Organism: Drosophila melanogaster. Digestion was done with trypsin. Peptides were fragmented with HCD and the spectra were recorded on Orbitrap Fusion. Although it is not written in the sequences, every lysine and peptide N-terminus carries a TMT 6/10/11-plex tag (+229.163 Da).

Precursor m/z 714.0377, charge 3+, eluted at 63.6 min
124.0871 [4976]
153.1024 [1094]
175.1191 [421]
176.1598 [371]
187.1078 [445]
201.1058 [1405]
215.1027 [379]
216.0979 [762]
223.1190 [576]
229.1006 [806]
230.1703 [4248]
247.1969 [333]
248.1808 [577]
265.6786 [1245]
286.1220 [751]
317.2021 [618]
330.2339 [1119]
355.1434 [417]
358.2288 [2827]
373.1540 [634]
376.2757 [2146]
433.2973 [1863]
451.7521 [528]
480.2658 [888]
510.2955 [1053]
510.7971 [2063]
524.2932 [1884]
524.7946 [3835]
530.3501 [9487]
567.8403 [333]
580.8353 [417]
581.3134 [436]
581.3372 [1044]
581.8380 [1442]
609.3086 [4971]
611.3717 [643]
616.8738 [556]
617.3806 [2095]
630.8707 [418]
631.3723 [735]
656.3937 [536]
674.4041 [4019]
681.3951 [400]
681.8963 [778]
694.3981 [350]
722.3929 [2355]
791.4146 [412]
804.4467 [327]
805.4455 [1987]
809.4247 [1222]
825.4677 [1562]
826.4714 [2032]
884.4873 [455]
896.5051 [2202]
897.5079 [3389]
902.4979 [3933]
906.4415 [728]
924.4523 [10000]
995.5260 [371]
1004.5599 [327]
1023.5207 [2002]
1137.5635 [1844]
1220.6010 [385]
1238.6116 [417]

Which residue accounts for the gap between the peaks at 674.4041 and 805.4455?
The residue matching the gap of 131.0414 is methionine (M), residue mass 131.0405.

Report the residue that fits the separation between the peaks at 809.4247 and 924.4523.
For a gap of 115.0276, the match is aspartate (D), with residue mass 115.0269.

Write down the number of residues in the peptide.
Number of residues: 16.

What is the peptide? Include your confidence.
SYELSDVNTPMGSPGK
Confidence: confident, 99%

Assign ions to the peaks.
376.2757 y_1; 433.2973 y_2; 530.3501 y_3; 265.6786 y_3²⁺; 617.3806 y_4; 674.4041 y_5; 805.4455 y_6; 902.4979 y_7; 451.7521 y_7²⁺; 317.2021 b_1; 480.2658 b_2; 609.3086 b_3; 722.3929 b_4; 809.4247 b_5; 924.4523 b_6; 1023.5207 b_7; 1137.5635 b_8; 1238.6116 b_9; 656.3937 y_5-H2O; 884.4873 y_7-H2O; 791.4146 b_5-H2O; 906.4415 b_6-H2O; 1220.6010 b_9-H2O; 581.3134 a_3; 694.3981 a_4; 995.5260 a_7; 187.1078 DV-CO internal; 201.1058 PM-CO internal; 215.1027 DV internal; 216.0979 NT internal; 229.1006 PM internal; 286.1220 PMG internal; 373.1540 PMGS internal; 230.1703 whole tag

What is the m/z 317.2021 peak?
The signal at m/z 317.2021 corresponds to b_1, namely the first residue (S), charge 1+.

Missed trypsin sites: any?
None present.